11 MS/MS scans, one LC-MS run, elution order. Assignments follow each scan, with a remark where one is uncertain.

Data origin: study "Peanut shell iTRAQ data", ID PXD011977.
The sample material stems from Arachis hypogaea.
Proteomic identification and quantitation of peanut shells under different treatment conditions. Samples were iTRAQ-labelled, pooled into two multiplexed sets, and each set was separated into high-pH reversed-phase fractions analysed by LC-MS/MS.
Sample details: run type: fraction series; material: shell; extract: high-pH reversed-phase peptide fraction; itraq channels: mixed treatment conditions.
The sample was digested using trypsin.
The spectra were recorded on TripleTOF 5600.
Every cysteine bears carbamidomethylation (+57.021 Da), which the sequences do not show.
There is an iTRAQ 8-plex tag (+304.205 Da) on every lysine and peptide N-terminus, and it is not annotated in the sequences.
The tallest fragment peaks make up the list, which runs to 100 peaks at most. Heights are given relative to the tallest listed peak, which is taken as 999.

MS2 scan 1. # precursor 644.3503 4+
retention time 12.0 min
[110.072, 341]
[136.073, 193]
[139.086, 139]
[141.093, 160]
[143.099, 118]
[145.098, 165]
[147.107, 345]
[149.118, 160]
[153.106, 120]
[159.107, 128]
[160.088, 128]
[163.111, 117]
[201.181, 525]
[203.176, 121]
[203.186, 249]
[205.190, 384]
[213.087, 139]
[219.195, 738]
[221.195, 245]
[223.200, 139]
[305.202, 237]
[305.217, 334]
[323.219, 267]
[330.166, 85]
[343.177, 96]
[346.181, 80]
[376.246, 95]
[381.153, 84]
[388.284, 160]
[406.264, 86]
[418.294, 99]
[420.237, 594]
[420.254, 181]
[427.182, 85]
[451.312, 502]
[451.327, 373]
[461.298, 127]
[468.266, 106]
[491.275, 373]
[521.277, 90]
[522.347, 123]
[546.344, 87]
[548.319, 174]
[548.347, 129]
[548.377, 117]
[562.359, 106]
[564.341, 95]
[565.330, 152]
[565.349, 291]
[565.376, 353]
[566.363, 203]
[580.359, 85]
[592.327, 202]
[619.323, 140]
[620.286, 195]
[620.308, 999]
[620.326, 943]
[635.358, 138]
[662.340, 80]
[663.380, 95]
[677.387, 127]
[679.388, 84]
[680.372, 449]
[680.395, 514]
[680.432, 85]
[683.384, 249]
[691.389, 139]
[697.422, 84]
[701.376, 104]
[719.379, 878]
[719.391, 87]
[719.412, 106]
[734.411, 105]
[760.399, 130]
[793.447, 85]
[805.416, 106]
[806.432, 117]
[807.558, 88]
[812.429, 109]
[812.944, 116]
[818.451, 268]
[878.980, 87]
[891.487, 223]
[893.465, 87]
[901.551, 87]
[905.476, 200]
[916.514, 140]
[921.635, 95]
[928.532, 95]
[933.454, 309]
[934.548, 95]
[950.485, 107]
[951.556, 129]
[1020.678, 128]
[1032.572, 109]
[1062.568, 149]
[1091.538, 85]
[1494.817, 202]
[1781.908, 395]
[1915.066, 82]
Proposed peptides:
1) DAEVVDKEETGLNN[+0.9840]K | moderate, 70%
2) DAEVVDKEETGLN[+0.9840]NK | very low, 30%
These differ only in where the modification sits.
Ion assignments under the best match:
  420.237 b(1)
  451.312 y(1)
  491.275 b(2)
  592.327 a(3)
  620.326 b(3)
  680.395 y(3)
  683.384 b(7)++
  691.389 a(4)
  701.376 b(4)-H2O
  719.391 b(4)
  812.429 b(9)++
  812.944 y(9)-NH3++
  818.451 b(5)
  878.980 y(10)++
  891.487 b(11)++
  928.532 y(11)++
  951.556 y(6)
  1062.568 b(14)++
  1494.817 b(8)
  1781.908 b(11)

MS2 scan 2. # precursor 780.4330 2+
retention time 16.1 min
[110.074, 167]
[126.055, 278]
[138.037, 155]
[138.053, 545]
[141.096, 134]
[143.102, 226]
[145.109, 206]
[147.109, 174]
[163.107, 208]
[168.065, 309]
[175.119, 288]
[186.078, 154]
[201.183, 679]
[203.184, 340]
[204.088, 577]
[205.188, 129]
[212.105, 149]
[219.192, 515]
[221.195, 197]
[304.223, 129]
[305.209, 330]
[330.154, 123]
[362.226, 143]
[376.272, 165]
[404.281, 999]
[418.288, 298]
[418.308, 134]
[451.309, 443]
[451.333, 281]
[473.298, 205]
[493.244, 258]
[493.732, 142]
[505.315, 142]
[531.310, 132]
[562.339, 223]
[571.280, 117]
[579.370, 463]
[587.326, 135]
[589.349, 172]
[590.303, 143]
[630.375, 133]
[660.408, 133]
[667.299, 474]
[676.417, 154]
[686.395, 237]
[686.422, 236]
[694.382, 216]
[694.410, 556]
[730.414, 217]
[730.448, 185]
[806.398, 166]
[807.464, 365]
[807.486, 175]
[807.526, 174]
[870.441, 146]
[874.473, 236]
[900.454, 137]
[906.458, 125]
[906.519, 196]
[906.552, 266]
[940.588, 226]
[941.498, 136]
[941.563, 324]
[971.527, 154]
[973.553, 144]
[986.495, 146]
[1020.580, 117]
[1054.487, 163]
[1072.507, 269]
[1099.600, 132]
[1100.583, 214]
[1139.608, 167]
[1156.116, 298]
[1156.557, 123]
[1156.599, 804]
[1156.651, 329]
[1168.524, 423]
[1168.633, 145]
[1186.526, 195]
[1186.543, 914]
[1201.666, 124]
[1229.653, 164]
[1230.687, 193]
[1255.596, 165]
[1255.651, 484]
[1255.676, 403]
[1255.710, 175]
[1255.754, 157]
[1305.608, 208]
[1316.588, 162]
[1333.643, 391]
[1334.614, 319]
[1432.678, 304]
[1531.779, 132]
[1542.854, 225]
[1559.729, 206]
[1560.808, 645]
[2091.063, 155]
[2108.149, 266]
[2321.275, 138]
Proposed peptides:
1) VGQAVDVVGQAGR | moderate, 80%
Ion assignments:
  175.119 y(1)
  404.281 b(1)
  587.326 y(6)
  686.395 y(7)
  971.527 y(10)
  973.553 b(7)
  1099.600 y(11)
  1156.599 y(12)

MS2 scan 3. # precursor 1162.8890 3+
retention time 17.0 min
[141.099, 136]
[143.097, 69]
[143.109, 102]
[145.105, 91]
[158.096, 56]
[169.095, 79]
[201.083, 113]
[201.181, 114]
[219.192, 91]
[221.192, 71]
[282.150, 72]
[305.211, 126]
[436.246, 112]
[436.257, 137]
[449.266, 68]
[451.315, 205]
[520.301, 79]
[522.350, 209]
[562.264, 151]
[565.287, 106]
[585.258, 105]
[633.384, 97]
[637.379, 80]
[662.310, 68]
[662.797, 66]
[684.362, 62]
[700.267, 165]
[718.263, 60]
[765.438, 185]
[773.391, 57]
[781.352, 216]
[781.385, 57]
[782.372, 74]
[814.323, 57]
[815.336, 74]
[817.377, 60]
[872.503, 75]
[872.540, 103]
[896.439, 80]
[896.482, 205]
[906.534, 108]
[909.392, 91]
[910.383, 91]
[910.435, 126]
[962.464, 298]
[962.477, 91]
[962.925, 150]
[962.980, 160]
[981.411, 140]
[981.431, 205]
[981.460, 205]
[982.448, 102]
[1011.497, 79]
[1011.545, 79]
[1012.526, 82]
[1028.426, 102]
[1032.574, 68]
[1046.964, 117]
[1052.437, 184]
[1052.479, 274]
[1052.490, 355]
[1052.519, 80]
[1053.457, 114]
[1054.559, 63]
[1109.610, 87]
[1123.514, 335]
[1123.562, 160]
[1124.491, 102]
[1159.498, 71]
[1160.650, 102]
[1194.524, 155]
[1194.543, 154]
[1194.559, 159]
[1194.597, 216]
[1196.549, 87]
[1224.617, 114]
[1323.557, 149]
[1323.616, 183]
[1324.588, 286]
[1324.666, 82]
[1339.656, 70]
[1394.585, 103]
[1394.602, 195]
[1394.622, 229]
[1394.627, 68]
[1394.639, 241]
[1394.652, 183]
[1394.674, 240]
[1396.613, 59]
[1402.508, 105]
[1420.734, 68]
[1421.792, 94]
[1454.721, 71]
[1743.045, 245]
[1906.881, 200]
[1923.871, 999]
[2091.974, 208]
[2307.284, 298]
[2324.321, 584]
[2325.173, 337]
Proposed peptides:
1) METDEAAAAEAPAPPSSTDN[+0.9840]DVNMQDAK via the M+1 peak | low, 55%
2) METDEAAAAEAPAPPSSTDNDVN[+0.9840]MQDAK via the M+1 peak | very low, 30%
3) METDEAAAAEAPAPPSSTDNDVNMQDAK via the M+2 peak | very low, 5%
The 1 Da shift has two readings: isotope or deamidation.
Ion assignments under the best match:
  305.211 whole tag
  436.257 b(1)
  451.315 y(1)
  522.350 y(2)
  565.287 b(2)
  637.379 y(3)
  765.438 y(4)
  781.385 b(4)
  896.482 y(5)
  962.464 y(15)++
  981.460 b(6)
  1052.490 b(7)
  1109.610 y(7)
  1123.514 b(8)
  1194.559 b(9)
  1224.617 y(8)
  1323.616 b(10)
  1339.656 y(9)
  1394.639 b(11)
  1906.881 y(15)-NH3
  1923.871 y(15)
  2091.974 y(17)

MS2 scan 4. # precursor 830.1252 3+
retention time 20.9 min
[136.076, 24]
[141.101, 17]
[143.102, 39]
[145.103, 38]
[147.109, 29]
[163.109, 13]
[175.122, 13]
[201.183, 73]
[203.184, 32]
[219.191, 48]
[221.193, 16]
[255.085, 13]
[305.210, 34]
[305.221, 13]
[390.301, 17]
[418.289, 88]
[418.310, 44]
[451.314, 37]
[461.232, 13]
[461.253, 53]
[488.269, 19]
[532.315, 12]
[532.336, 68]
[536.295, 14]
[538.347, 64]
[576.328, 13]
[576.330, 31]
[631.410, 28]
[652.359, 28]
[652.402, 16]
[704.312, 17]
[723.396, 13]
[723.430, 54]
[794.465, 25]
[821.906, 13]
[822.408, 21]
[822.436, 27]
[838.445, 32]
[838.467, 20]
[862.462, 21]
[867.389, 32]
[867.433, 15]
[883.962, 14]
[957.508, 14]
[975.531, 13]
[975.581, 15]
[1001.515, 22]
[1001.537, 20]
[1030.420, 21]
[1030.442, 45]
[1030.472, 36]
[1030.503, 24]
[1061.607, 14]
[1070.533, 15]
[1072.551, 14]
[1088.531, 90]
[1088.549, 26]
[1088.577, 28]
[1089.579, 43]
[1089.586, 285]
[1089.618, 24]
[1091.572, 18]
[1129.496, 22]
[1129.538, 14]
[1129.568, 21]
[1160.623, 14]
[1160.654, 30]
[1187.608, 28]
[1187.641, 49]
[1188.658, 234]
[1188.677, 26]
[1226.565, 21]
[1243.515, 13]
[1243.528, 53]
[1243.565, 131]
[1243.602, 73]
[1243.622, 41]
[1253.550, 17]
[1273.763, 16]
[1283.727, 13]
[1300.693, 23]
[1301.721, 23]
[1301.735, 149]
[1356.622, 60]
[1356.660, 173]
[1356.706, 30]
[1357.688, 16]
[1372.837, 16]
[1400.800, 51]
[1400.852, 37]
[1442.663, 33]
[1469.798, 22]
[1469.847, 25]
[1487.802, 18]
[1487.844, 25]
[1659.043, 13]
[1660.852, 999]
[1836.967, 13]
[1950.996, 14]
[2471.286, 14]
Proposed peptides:
1) RN[+0.9840]GQTLNVLVSYDANSK | high, 95%
Ion assignments:
  136.076 immonium Y
  305.210 whole tag
  451.314 y(1)
  488.269 b(6)++
  536.295 b(7)-H2O++
  538.347 y(2)
  576.330 b(2)
  652.402 y(3)
  723.430 y(4)
  838.467 y(5)
  862.462 b(5)
  975.531 b(6)
  1001.515 y(6)
  1070.533 y(7)-H2O
  1072.551 b(7)-NH3
  1088.549 y(7)
  1089.586 b(7)
  1160.654 a(8)
  1187.608 y(8)
  1188.658 b(8)
  1283.727 b(9)-H2O
  1300.693 y(9)
  1301.735 b(9)
  1400.800 b(10)
  1469.847 b(11)-H2O
  1487.844 b(11)
  1836.967 b(14)
  1950.996 b(15)

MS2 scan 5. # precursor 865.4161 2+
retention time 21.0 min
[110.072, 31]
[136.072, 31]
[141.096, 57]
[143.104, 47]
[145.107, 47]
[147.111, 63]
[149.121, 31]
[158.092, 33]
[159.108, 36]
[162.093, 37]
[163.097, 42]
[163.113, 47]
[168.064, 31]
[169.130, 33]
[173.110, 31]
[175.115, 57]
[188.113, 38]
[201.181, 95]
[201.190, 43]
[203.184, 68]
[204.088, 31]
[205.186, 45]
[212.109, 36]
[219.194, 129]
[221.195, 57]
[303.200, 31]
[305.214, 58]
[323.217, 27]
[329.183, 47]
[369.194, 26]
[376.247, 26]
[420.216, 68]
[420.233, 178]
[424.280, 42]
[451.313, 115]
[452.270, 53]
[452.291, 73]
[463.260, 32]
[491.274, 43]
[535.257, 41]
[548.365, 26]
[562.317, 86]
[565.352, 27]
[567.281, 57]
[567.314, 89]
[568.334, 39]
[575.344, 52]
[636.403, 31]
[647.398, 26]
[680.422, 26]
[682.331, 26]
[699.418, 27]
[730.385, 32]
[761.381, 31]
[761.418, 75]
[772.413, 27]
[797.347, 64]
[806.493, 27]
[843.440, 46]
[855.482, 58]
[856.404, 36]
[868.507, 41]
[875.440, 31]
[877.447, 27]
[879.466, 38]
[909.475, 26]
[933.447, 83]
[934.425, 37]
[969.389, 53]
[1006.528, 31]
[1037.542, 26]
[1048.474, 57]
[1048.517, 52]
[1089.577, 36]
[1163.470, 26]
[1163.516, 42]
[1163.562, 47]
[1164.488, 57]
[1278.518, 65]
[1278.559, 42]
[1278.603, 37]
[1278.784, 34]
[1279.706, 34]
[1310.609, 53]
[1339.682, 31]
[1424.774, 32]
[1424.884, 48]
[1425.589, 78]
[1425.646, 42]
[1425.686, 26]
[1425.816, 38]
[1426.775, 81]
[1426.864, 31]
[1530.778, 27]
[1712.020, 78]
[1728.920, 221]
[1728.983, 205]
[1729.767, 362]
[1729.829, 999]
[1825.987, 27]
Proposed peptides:
1) FN[+0.9840]DDGDLIDSSAR | moderate, 65%
Ion assignments:
  158.092 y(1)-NH3
  305.214 whole tag
  420.216 y(4)
  424.280 a(1)
  535.257 y(5)
  567.314 b(2)
  682.331 b(3)
  761.418 y(7)
  797.347 b(4)
  856.404 precursor-H2O++
  933.447 y(9)
  1048.474 y(10)
  1163.516 y(11)
  1278.559 y(12)
  1310.609 b(9)

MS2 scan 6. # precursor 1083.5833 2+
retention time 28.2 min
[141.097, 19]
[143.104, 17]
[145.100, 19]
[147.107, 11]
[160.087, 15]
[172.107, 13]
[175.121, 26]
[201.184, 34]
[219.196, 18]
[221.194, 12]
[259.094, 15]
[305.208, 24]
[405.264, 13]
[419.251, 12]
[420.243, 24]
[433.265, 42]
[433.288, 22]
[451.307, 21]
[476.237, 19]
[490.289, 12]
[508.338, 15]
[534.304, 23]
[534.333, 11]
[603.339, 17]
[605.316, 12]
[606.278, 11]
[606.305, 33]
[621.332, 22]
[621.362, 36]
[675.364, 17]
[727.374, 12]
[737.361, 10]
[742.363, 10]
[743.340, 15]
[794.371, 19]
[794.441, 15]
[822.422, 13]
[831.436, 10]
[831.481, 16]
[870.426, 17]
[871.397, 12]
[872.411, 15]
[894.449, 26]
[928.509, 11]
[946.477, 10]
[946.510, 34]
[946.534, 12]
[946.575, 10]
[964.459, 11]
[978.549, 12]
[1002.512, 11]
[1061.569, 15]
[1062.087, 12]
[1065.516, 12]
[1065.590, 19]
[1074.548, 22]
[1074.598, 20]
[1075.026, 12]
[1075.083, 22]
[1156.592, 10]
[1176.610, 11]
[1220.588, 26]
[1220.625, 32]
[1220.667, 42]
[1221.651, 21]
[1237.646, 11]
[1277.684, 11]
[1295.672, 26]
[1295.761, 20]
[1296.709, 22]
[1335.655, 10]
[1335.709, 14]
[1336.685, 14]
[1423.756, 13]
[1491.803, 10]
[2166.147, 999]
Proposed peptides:
1) QTSPLN[+0.9840]SSSTTINLLER | low, 40%
2) QSHLTHRTASSPSLPSR | very low, 25%
The fragments do not clearly separate these candidates.
Ion assignments under the best match:
  175.121 y(1)
  433.265 b(1)
  603.339 b(3)-H2O
  621.362 b(3)
  831.481 b(5)
  928.509 b(6)-H2O
  946.510 b(6)
  1075.083 precursor-NH3++
  1220.667 y(11)
  1335.655 y(12)
  2166.147 precursor

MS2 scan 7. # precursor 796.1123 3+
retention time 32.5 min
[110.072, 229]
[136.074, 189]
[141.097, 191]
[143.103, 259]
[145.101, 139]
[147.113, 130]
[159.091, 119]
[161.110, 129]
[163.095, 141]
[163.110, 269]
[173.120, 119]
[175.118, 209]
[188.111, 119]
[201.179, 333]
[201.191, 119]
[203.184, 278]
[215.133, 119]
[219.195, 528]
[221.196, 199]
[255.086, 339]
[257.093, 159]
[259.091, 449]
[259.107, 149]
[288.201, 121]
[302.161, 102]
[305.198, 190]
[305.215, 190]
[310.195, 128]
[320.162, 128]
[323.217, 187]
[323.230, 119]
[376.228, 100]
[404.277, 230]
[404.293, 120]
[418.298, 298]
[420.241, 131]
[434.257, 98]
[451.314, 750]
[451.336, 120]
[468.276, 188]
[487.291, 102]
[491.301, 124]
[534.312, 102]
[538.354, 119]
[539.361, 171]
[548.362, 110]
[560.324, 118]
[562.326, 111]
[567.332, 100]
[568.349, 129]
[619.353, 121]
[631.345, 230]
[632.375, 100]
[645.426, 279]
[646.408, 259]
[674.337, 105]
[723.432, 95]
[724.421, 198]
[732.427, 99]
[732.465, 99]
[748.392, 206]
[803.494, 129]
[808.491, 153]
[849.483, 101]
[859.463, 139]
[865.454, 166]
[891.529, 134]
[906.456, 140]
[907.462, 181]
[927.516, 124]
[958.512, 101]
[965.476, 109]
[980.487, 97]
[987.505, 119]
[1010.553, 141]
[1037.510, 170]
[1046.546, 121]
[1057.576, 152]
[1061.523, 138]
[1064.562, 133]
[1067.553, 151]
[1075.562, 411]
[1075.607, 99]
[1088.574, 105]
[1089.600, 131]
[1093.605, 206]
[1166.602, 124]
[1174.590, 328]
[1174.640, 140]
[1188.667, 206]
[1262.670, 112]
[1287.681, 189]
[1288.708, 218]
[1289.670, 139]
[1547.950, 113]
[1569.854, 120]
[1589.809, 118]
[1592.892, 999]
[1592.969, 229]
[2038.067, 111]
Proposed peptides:
1) VSTAIDTTLLGN[+0.9840]SYPPK | low, 50%
Ion assignments:
  136.074 immonium Y
  305.215 whole tag
  323.217 y(3)++
  404.277 b(1)
  451.314 y(1)
  548.362 y(2)
  645.426 y(3)
  808.491 y(4)
  1010.553 y(6)
  1067.553 y(7)
  1075.607 b(8)-H2O
  1093.605 b(8)
  1188.667 b(9)-H2O

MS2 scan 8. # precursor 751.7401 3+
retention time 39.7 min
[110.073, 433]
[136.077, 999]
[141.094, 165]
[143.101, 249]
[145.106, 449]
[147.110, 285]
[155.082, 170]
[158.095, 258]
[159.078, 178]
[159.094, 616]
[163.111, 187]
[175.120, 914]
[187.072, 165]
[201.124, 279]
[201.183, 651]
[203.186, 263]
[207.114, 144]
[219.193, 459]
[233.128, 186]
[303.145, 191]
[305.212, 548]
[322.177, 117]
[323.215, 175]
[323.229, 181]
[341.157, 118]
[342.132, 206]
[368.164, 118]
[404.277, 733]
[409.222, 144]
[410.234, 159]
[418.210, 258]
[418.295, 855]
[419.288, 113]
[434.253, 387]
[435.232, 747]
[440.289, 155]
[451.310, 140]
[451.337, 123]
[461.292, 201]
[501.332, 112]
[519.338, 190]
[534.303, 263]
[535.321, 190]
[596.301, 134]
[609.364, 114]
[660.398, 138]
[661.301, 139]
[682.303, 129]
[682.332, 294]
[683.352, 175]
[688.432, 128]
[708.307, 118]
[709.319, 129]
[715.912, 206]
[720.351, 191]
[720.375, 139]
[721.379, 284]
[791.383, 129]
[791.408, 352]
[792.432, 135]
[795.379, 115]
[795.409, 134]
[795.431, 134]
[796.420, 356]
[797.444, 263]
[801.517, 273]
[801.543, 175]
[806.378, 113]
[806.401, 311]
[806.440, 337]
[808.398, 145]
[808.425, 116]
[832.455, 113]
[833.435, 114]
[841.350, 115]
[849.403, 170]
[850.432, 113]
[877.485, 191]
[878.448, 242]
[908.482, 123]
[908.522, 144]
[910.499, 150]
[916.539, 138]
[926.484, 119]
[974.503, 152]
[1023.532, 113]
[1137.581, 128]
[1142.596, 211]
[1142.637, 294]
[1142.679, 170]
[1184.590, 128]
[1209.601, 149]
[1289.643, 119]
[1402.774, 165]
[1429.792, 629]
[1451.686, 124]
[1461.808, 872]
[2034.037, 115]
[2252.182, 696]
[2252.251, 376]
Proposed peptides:
1) ELEDYRPEDISLSLLR via the M+1 peak | very high, 99%
Ion assignments:
  136.077 immonium Y
  158.095 y(1)-NH3
  175.120 y(1)
  305.212 whole tag
  434.253 b(1)
  519.338 a(2)
  688.432 y(6)
  791.408 b(4)
  801.517 y(7)
  916.539 y(8)
  974.503 b(14)-NH3++
  1142.637 y(10)
  1451.686 b(9)
  1461.808 y(12)

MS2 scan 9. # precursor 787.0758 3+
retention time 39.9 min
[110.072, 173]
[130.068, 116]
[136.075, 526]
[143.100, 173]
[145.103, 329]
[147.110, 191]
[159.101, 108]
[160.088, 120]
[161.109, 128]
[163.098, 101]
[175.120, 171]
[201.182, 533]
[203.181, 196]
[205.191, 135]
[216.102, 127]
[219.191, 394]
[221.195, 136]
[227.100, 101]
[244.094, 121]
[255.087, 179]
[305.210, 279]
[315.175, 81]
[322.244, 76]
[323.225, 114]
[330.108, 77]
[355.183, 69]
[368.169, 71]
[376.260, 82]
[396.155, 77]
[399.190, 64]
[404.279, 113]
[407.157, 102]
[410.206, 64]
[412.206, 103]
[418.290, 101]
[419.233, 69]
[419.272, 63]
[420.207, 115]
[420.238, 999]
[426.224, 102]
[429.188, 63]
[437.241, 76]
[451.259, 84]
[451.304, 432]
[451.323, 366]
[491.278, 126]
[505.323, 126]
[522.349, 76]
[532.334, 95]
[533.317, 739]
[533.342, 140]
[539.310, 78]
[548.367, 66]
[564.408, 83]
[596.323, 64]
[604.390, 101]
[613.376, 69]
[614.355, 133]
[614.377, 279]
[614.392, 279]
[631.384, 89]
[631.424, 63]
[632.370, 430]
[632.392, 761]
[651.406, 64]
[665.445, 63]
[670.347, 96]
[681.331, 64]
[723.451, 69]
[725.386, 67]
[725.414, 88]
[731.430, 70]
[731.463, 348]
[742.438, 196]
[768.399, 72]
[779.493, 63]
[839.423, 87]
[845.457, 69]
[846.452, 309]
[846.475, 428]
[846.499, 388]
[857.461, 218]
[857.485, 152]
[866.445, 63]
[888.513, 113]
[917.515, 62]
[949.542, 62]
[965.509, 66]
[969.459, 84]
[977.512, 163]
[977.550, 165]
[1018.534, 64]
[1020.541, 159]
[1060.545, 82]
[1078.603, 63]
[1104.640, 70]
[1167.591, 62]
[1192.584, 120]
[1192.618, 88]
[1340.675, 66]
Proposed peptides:
1) DLVVDMTNFYN[+0.9840]QYK | very high, 99%
Ion assignments:
  136.075 immonium Y
  305.210 whole tag
  407.157 internal YN[+0.9840]Q
  420.238 b(1)
  451.323 y(1)
  505.323 a(2)
  533.317 b(2)
  604.390 a(3)
  614.377 y(2)
  632.392 b(3)
  725.414 y(3)-NH3
  731.463 b(4)
  742.438 y(3)
  846.499 b(5)
  857.461 y(4)
  977.512 b(6)
  1020.541 y(5)
  1060.545 b(7)-H2O
  1167.591 y(6)
  1192.618 b(8)

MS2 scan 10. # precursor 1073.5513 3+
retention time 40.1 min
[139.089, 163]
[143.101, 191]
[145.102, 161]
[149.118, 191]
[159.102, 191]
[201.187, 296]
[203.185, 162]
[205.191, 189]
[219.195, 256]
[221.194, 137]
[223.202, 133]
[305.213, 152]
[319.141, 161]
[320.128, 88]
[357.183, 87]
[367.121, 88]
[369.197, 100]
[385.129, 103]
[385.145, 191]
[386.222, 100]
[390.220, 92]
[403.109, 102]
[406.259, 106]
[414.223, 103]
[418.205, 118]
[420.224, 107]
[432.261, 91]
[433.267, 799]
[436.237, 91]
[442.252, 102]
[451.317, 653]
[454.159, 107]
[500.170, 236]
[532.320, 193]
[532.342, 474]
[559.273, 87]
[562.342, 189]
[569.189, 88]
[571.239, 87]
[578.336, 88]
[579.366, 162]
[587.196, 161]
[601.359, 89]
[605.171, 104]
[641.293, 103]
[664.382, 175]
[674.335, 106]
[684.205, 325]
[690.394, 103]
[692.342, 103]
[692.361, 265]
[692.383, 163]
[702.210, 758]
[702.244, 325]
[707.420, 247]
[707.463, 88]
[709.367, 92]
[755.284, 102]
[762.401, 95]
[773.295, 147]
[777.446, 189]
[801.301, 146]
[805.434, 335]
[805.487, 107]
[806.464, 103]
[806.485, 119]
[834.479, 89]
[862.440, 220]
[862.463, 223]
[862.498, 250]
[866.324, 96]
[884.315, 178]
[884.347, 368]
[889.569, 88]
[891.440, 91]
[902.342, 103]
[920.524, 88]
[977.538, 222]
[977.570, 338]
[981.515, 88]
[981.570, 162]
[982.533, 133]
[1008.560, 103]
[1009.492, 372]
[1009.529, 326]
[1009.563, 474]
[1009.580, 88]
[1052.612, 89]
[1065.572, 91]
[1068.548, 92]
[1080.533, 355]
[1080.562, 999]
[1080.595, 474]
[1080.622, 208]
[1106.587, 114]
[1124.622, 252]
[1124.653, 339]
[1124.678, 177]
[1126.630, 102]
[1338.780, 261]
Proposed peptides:
1) QVCLGFAPN[+0.9840]GDDSDVTIFGNVQQK | low, 50%
2) QVCLGFAPNGDDSDVTIFGNVQQK via the M+1 peak | low, 40%
The 1 Da shift has two readings: isotope or deamidation.
Ion assignments under the best match:
  385.129 internal PN[+0.9840]GD
  418.205 internal FGNV
  433.267 b(1)
  451.317 y(1)
  532.342 b(2)
  562.342 y(2)-NH3
  579.366 y(2)
  664.382 a(3)
  690.394 y(3)-NH3
  692.361 b(3)
  707.420 y(3)
  777.446 a(4)
  805.434 b(4)
  806.485 y(4)
  862.463 b(5)
  920.524 y(5)
  977.570 y(6)
  1009.529 b(6)
  1080.595 b(7)
  1124.622 y(7)
  1338.780 y(9)

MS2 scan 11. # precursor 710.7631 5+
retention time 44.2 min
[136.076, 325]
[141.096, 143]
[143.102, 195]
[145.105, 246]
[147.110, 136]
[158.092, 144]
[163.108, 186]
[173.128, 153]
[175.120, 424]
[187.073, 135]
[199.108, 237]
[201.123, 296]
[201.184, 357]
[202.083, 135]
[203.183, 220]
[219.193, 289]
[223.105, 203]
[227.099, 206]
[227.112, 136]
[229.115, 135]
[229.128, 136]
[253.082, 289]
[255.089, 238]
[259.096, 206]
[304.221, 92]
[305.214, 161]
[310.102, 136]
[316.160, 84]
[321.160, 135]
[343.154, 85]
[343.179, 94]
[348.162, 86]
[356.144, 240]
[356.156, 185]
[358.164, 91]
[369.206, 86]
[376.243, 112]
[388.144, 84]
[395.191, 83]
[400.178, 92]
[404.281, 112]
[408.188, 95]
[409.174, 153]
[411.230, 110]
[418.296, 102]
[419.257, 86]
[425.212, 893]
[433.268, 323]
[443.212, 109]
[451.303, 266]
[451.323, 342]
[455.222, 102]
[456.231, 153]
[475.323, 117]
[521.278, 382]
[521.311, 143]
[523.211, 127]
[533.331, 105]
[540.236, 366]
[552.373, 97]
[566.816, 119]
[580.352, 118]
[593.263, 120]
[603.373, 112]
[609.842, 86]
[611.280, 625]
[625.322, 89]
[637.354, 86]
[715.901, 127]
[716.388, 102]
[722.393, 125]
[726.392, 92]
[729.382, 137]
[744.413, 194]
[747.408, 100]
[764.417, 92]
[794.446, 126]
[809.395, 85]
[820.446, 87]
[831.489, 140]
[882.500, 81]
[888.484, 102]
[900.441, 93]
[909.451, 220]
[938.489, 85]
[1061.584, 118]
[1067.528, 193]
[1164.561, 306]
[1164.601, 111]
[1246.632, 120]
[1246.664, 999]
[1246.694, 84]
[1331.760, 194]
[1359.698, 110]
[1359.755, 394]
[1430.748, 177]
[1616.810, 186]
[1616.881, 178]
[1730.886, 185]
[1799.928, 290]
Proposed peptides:
1) TDSRPSIANLAGENSIIDNLPEEVVAN[+0.9840]SYR | very high, 99%
Ion assignments:
  136.076 immonium Y
  158.092 y(1)-NH3
  175.120 y(1)
  305.214 whole tag
  321.160 y(2)-NH3
  356.144 internal PEE
  388.144 internal GENS
  408.188 y(3)-NH3
  425.212 y(3)
  521.278 b(2)
  523.211 y(4)-NH3
  540.236 y(4)
  566.816 b(8)++
  593.263 y(5)-H2O
  611.280 y(5)
  625.322 internal PEEVVA
  715.901 b(11)++
  744.413 b(12)++
  747.408 b(4)-NH3
  764.417 b(4)
  909.451 b(15)++
  1061.584 b(7)
  1164.561 y(10)
  1246.664 b(9)
  1331.760 a(10)
  1359.755 b(10)
  1616.881 b(13)
  1730.886 b(14)
  1799.928 b(15)-H2O